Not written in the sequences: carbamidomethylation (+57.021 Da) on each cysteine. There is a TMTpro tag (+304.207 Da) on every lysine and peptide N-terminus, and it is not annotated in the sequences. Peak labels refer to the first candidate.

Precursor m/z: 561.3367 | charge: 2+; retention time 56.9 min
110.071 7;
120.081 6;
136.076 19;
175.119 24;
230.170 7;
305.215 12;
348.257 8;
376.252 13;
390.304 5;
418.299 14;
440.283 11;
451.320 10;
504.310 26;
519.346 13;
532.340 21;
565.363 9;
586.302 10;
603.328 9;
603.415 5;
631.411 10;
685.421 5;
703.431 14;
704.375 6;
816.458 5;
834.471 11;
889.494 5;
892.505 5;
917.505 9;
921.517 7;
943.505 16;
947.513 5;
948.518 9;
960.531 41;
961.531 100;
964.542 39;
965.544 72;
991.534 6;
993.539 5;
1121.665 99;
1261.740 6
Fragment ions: y1 at 175.119, y5 at 603.328, y6 at 704.375, b1 at 418.299, b2 at 519.346, b4 at 703.431, b5 at 834.471, y5-NH3 at 586.302, b4-H2O at 685.421, b5-H2O at 816.458, a1 at 390.304, precursor at 1121.665, tag ion at 305.215
Peptide candidates:
- LTPSMLR 98%
Mods: only the fixed ones
Molecular formula: C43[13C]7H89N11[15N]2O13S
Calculated monoisotopic mass: 1120.6599 Da
Mass error: -0.9 ppm
Backbone bonds with an ion: 5 of 6
Neutral mass: 1120.659 Da

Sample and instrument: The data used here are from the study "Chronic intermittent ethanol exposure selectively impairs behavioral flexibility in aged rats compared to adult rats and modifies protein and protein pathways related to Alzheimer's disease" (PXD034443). Material from Rattus norvegicus was analysed. Recorded for this sample: material: hippocampus; time: aged (70 weeks old at start); tmt mix: ethanol gavage and water gavage rats; fraction: 14. Digestion enzyme: trypsin. Spectrometer: Q Exactive HF.